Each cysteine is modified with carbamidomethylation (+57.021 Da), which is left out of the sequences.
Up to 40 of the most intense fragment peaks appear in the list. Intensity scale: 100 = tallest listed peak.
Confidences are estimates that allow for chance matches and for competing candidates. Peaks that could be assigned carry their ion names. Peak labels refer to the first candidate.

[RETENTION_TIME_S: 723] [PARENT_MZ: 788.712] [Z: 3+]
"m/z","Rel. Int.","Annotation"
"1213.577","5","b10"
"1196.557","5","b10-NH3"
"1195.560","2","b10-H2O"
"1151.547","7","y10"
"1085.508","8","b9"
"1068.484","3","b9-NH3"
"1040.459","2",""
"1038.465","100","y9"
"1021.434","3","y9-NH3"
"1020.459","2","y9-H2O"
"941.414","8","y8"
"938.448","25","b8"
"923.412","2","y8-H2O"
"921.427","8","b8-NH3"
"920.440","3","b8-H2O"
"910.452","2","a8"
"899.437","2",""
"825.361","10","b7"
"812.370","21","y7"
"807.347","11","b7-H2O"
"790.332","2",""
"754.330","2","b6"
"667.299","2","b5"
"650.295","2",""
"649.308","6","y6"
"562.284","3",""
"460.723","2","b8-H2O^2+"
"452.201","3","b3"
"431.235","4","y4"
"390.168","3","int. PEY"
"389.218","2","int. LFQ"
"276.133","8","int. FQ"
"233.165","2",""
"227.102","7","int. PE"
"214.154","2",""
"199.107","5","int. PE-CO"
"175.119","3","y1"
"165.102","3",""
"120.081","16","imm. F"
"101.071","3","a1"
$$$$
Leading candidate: QWHSQSALFQIPEYSMGQAR (confidence 99%)
PTMs: none; Formula: C105H154N30O31S; Calculated mass: 2363.1117 Da; Intensity explained: 94%; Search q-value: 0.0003; Order not shown by the fragments: Q1-H3, S4-Q5, S15-M16, G17-A19

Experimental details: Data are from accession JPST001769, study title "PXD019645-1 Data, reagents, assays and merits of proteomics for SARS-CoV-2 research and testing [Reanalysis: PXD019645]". The data also served to build spectral libraries for DIA and PRM assays of SARS-CoV-2 proteins. Cleavage enzyme: trypsin. The spectra were recorded on Orbitrap Fusion Lumos.